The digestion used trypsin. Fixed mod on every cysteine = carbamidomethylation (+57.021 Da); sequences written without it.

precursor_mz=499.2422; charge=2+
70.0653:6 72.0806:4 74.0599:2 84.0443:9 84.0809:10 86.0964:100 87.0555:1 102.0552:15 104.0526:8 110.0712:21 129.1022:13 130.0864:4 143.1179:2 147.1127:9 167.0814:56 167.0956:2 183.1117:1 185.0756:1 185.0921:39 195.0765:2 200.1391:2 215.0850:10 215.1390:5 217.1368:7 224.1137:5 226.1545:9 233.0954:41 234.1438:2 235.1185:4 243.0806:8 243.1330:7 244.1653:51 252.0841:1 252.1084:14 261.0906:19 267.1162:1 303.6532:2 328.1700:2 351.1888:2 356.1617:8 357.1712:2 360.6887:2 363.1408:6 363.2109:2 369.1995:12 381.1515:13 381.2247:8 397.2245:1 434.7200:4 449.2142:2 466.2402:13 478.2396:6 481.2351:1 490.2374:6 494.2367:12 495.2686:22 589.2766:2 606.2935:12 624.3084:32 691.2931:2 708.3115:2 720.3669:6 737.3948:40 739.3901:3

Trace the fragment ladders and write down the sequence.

In neutral form, the 2+ precursor at m/z 499.2422 has a mass of 996.470 Da.

y ladder, read from the C-terminal end, beginning with water plus a proton (19.018):
y1 147.1127: +128.0949 = K
y2 244.1653: +97.0526 = P
y3 381.2247: +137.0594 = H
y4 495.2686: +114.0439 = N
y5 624.3084: +129.0398 = E
y6 737.3948: +113.0864 = L/I
From the last y ion to the intact peptide (MH+): 260.08 = possibly E + M

Reading, N- to C-terminus: [260.08]LENHPK (unresolved stretches are given as masses). Mass does not tell L from I, so L stands for either.

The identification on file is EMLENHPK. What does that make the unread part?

Gap 260.08 -> EM (260.083)
Peptide mass: 996.470 Da (calculated).

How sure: near certain, 99%
Assignments: 70.0653 immonium P, 84.0443 immonium E-H2O, 84.0809 immonium K-NH3, 86.0964 immonium L/I, 87.0555 immonium N, 102.0552 a1, 104.0526 immonium M, 110.0712 immonium H, 129.1022 y1-H2O, 130.0864 y1-NH3, 147.1127 y1, 215.1390 internal-LE-CO, 224.1137 internal-NH-CO, 226.1545 y2-H2O, 233.0954 a2, 235.1185 internal-HP, 243.0806 b2-H2O, 243.1330 internal-LE, 244.1653 y2, 252.1084 internal-NH, 261.0906 b2, 303.6532 y5-H2O²⁺, 356.1617 b3-H2O, 360.6887 y6-NH3²⁺, 363.1408 internal-ENH-H2O, 363.2109 y3-H2O, 369.1995 y6²⁺, 381.1515 internal-ENH, 381.2247 y3, 434.7200 y7²⁺, 478.2396 y4-NH3, 490.2374 p-H2O²⁺, 494.2367 internal-LENH, 495.2686 y4, 606.2935 y5-H2O, 624.3084 y5, 720.3669 y6-NH3, 737.3948 y6